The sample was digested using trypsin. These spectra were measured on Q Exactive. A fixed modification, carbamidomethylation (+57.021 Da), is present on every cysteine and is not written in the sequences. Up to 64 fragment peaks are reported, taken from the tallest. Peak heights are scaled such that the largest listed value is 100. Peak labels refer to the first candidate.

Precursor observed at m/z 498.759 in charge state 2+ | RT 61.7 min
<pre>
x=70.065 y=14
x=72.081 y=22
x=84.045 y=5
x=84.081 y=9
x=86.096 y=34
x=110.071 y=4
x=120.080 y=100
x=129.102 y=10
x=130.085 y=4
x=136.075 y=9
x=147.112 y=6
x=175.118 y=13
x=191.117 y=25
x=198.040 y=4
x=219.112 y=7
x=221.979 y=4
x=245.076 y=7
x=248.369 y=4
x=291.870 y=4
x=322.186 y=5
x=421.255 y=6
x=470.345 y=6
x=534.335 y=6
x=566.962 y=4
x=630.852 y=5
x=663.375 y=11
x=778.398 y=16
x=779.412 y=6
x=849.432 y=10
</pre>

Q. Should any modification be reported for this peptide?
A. No, none.

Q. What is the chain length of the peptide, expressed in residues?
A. 8 residues long.

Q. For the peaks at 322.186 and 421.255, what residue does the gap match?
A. The separation is 99.069, consistent with valine (V) at residue mass 99.068.

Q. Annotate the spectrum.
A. 175.118 y1 +R | 322.186 y2 +F | 421.255 y3 +V | 534.335 y4 +L | 663.375 y5 +E | 778.398 y6 +D | 849.432 y7 +A | 219.112 b2 +FA | 191.117 a2 | 245.076 int(DE) | 72.081 imm. V | 84.045 imm. E-H2O | 86.096 imm. L/I | 120.080 imm. F

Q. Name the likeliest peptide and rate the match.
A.
1. FADELVFR 0.99

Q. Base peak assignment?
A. You are looking at imm. F at m/z 120.080, which corresponds to the immonium ion of phenylalanine.

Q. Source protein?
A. Protein TolB (tolB, A0A0K2GGW8), residues 160 to 167.

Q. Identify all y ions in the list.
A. y1, y2, y3, y4, y5, y6 and y7.

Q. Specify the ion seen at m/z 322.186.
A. The annotation at m/z 322.186 is y2, which stands for the last 2 residues (FR), charge 1+.